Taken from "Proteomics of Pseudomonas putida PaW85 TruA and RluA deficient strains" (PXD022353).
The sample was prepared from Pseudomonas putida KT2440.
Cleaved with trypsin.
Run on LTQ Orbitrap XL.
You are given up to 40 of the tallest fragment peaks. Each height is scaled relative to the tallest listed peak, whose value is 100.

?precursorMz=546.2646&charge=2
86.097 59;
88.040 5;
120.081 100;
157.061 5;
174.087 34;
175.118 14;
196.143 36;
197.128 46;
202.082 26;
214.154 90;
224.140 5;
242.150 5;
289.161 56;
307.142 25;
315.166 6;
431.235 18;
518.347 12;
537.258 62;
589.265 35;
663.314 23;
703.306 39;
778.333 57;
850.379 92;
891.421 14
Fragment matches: 175.118 [y1 +R]; 289.161 [y2 +N]; 589.265 [y5 +GQD]; 703.306 [y6 +N]; 850.379 [y7 +F]; 242.150 [b2 +QI]; 224.140 [b2-18]; 214.154 [a2]; 537.258 [precursor-18(2+)]; 86.097 [imm L/I]; 88.040 [imm D]; 120.081 [imm F]
Ranked matches:
- QIFNGQDNR (0.99)
Molecular formula: C45H70N16O16
Calculated monoisotopic mass: 1090.5156 Da
Cleavages seen: 5 of 8
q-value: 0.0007
Source protein: dTDP-4-dehydrorhamnose reductase (rfbD, Q88LZ2)
Taxon: Pseudomonas putida
Precursor neutral mass: 1090.515 Da
Order not fixed by the main ion series: Q1-I2, G5-D7